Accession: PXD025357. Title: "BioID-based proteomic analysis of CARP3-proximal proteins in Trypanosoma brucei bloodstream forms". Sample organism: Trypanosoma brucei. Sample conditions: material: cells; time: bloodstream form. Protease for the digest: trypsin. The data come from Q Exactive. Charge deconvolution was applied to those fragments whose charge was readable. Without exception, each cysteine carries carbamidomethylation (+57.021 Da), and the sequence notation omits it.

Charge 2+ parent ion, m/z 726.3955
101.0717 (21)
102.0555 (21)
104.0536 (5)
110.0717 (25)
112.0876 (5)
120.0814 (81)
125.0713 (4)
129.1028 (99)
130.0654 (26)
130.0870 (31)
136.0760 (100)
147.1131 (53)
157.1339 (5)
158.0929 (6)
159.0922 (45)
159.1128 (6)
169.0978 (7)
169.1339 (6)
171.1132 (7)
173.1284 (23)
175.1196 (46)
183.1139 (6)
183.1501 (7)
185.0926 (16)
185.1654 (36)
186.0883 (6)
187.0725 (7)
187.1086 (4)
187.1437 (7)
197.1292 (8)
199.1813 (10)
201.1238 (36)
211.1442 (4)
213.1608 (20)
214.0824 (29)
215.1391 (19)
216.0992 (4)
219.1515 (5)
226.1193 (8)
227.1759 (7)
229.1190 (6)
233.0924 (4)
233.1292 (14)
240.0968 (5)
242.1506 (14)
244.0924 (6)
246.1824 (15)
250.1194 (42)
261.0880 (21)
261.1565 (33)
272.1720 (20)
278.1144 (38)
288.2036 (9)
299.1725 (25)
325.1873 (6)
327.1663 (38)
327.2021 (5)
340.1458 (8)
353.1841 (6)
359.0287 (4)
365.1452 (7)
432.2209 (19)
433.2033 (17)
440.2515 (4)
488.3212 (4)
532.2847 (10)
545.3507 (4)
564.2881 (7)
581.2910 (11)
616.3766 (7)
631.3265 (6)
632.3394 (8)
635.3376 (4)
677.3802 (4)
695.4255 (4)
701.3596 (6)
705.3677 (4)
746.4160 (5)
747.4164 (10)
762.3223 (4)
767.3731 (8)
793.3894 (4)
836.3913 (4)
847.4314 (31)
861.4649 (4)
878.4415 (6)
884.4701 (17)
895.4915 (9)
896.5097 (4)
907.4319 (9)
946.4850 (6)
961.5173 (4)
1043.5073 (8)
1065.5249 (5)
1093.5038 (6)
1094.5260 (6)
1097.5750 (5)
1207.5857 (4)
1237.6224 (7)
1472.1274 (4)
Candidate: (+27.99)-ANILQHMAWLVK (confidence 90%)
Backbone bonds with an ion: 10 of 11
Residues the ladder does not order: A1-N2
Labelled peaks:
ion	m/z
immonium Q	101.07
immonium M	104.05
immonium H	110.07
y1-H2O	129.10
y1-NH3	130.09
y1	147.11
immonium W	159.09
a2	186.09
b2	214.08
y2	246.18
a3	299.17
b3	327.17
int(HMA)	340.15
b6++	353.18
b4	440.25
y4	545.35
y5	616.38
b6	705.37
y6	747.42
y7	884.47
b8	907.43
a9	1065.52
b9	1093.50